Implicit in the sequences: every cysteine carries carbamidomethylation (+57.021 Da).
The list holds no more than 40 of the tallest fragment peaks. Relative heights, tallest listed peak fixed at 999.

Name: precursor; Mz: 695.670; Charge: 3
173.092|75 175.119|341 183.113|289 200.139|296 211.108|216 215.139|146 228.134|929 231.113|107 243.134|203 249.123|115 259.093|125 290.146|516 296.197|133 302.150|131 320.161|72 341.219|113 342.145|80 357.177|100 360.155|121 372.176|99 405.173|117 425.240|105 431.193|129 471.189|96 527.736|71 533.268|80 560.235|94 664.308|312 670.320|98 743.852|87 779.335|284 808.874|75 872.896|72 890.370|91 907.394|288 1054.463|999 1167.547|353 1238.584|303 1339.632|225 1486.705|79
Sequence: INLEEFTAIFQDMKDDR
Match probability: 99%
PTMs: none
Bond coverage: 14 of 16
Observed mass: 2083.988 Da
Order not shown by the fragments: I1-N2
Assigned peaks:
* 173.09 = int TA
* 175.12 = y1
* 200.14 = a2
* 211.11 = b2-NH3
* 215.14 = int LE-CO
* 228.13 = b2
* 231.11 = int FT-H2O
* 243.13 = int LE
* 249.12 = int FT
* 259.09 = int EE
* 290.15 = y2
* 302.15 = int FTA-H2O
* 320.16 = int FTA
* 341.22 = b3
* 357.18 = int NLE
* 372.18 = int LEE
* 405.17 = y3
* 527.74 = y8²⁺
* 533.27 = y4
* 664.31 = y5
* 670.32 = y11²⁺
* 743.85 = y12²⁺
* 779.34 = y6
* 872.90 = y14²⁺
* 890.37 = y7-NH3
* 907.39 = y7
* 1054.46 = y8
* 1167.55 = y9
* 1238.58 = y10
* 1339.63 = y11
* 1486.71 = y12

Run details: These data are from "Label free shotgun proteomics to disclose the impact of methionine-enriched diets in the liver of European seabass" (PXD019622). Sample from Dicentrarchus labrax. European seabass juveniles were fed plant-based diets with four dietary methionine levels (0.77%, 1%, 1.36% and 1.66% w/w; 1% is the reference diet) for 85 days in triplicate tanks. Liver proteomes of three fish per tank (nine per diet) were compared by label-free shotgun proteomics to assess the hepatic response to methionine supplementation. Sample conditions: material: liver; time: 85 days of feeding. Proteins were cut into peptides with trypsin. Note that the instrument was Q Exactive.